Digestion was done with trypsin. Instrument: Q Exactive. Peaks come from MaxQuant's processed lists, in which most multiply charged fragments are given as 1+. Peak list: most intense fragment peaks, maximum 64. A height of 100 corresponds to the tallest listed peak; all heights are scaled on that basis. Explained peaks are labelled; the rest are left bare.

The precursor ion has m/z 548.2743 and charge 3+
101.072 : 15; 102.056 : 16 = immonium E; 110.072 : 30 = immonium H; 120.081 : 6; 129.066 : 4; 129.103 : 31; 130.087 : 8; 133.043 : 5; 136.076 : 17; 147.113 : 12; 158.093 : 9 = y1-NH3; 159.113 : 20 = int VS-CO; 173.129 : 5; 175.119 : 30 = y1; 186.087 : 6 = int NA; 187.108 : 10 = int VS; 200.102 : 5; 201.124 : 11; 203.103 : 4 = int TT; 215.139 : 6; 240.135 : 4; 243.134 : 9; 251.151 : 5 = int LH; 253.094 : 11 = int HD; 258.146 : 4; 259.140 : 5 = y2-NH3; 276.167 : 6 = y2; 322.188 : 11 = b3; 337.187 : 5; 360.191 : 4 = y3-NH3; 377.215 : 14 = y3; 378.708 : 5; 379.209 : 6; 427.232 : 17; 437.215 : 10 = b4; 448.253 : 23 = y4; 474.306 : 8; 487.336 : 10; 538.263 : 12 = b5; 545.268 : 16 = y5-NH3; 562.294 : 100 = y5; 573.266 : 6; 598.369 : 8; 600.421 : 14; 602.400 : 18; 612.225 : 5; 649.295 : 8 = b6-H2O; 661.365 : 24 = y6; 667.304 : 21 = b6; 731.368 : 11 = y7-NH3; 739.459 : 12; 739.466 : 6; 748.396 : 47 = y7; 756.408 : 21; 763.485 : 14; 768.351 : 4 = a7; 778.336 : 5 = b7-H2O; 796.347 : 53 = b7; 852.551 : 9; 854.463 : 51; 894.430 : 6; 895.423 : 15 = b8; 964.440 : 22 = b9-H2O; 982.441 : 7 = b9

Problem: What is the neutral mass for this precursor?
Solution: With 1.00728 as the proton mass, (m/z − 1.00728) × 3 = 1641.801 Da.

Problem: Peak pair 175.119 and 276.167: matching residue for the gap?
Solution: With a residue mass of 101.048, threonine (T) matches the gap of 101.048.

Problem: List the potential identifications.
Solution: ALHDTEEVSVNATTR [0.99]